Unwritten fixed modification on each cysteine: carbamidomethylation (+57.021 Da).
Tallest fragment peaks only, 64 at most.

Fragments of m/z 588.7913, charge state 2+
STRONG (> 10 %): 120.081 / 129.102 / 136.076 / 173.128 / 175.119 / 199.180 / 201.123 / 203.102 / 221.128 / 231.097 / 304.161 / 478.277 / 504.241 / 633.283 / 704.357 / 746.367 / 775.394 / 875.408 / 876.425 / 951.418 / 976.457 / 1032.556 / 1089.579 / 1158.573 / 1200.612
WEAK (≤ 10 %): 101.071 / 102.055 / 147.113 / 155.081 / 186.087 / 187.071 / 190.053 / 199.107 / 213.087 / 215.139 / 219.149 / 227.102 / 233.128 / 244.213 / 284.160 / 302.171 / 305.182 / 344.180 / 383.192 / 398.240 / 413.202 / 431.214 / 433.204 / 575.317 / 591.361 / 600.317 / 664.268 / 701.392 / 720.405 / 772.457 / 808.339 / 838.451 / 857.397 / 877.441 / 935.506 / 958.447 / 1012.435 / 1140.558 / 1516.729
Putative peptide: SLTELEAEER, 0.99
Molecular formula: C48H81N13O21
Theoretical neutral mass: 1175.5670 Da
Precursor mass error: +0.9 ppm
Matched intensity: 58%
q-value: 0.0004
Residues the ladder does not order: S1-L2
Identified fragments: immonium E 102.055, a2 173.128, y1 175.119, b2 201.123, TE-CO internal 203.102, TE-H2O internal 213.087, LT internal 215.139, TE internal 231.097, b3-H2O 284.160, b3 302.171, y2 304.161, LTE internal 344.180, b4-H2O 413.202, b4 431.214, y3 433.204, y4 504.241, y5 633.283, y6 746.367, y7-H2O 857.397, y7 875.408, y8-H2O 958.447, y8 976.457

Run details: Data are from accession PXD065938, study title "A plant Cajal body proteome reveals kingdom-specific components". The sample was prepared from Nicotiana benthamiana. Sample details: material: leaf nuclear fractions and isolated Cajal bodies; extract: fluorescence-activated sorted nuclei and particles, crosslink reversed; method: label-free, Orbitrap Exploris 480, top20 HCD; pooled peak list. For digestion, trypsin was used. Processing: isotope clusters collapsed and converted to charge 1; other peaks left as measured.